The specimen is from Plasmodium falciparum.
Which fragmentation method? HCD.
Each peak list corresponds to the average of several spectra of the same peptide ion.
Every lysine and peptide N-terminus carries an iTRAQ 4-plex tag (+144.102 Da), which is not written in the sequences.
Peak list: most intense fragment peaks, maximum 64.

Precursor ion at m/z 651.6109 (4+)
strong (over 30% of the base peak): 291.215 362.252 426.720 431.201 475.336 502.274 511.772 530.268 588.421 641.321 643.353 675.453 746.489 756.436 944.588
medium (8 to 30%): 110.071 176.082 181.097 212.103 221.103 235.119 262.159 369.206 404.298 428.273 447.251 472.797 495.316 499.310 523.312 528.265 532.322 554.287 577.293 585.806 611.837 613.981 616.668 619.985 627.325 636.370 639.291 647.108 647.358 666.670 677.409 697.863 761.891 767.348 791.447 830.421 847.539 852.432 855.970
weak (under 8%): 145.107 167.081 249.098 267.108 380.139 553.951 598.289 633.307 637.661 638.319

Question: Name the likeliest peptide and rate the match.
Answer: {"DGNVLLHEMQIQHPTASLIAK": "confident"}

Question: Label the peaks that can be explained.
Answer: imm. H at 110.071; cleaved tag at 145.107; int. HP at 235.119; int. HE-H2O at 249.098; int. HE at 267.108; y1 at 291.215; y2 at 362.252; b3 at 431.201; b7^2 at 447.251; y8^2 at 472.797; y3 at 475.336; a4 at 502.274; b8^2 at 511.772; b4 at 530.268; y9-H2O^2 at 532.322; b13^3 at 553.951; b13^3 13C at 554.287; b9^2 at 577.293; y4 at 588.421; y15^3 at 616.668; b15^3 at 619.985; b10^2 at 641.321; b5 at 643.353; precursor-H2O^4 at 647.108; precursor-NH3^4 at 647.358; y5 at 675.453; b11^2 at 697.863; y6 at 746.489; b6 at 756.436; b12^2 at 761.891; y13^2 at 791.447; b13^2 at 830.421; y7 at 847.539; y14^2 at 855.970; y8 at 944.588